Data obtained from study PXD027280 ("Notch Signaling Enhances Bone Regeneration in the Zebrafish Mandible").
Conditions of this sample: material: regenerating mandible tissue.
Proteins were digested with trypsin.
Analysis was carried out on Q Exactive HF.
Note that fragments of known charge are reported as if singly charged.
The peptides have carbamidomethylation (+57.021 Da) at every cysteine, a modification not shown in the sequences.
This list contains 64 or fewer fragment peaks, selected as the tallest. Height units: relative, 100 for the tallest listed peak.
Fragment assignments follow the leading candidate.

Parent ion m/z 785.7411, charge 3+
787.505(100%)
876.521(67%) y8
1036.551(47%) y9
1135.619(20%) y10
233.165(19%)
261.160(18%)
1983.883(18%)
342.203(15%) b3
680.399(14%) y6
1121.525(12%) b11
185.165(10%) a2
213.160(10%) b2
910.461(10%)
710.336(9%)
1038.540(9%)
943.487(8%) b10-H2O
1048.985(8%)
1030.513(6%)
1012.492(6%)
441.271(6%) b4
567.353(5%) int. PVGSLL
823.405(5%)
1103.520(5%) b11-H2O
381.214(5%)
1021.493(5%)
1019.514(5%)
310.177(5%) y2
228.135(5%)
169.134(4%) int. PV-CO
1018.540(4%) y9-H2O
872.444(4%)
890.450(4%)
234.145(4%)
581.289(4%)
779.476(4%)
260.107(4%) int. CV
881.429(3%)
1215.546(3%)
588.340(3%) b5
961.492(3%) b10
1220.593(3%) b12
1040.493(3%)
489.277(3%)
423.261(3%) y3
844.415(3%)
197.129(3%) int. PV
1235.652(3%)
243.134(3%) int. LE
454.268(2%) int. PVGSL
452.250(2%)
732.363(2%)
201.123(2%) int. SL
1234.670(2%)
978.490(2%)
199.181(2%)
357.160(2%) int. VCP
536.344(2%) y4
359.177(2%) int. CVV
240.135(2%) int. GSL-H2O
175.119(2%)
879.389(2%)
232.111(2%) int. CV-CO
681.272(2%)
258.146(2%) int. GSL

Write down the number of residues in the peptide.
Length: 22 residues.

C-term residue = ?
Lysine, i.e. K.

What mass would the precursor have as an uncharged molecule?
2354.201 Da = 3 × (m/z − 1.00728).

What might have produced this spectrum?
VLEVFGSGTACVVCPVGSLLYK [firm]

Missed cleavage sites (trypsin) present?
No missed cleavages.

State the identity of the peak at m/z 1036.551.
The annotation at m/z 1036.551 is y9, which stands for the last 9 residues (CPVGSLLYK), charge 1+.

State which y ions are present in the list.
y2, y3, y4, y6, y8, y9 and y10.